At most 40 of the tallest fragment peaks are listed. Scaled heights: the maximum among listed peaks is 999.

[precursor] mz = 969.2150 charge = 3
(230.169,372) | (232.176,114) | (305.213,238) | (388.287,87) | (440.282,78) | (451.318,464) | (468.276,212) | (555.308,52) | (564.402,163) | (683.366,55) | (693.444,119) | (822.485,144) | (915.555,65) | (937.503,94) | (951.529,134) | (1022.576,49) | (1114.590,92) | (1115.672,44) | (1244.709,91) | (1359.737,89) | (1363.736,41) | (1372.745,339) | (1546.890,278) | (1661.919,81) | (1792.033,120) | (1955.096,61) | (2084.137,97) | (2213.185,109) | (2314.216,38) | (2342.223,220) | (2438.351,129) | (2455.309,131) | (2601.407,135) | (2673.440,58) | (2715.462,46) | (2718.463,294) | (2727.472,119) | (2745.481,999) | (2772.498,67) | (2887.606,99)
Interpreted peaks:
- y1, 451.318
- y7, 1546.890
- tag ion, 305.213
- b11, 2342.223
- b1, 468.276
- y2, 564.402
- y4, 822.485
- y5, 951.529
- b12, 2455.309
- y12, 2438.351
- b7, 1792.033
- y3, 693.444
- b10, 2213.185
- b9, 2084.137
- y6, 1114.590
- b5, 1244.709
- b6, 1359.737
- y8, 1661.919
- a1, 440.282
- b8, 1955.096
- b3, 683.366
- b2, 555.308
- b4, 1115.672
- a11, 2314.216
Rank 1: (tmtpro)-YSQK(tmtpro)EDK(tmtpro)YEEEIK(tmtpro), 0.99
Modifications: a TMTpro tag on the N-terminus, a TMTpro tag on K4, a TMTpro tag on K7 and a TMTpro tag on K13; Chemical formula: C106[13C]28H213N21[15N]8O40; Error: +0.2 ppm; Explained intensity: 52%; Backbone bonds with an ion: 12 of 12; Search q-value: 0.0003; Precursor neutral mass: 2904.623 Da; Residues the ladder does not order: none

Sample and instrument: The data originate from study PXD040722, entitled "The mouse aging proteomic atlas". Biological source: Mus musculus. Recorded for this sample: strain: C57BL/6J; genotype: wild type; mixed in run: ages 6, 15, 24 and 30 months. The peptides come from proteins digested with trypsin. Measured on Orbitrap Fusion Lumos.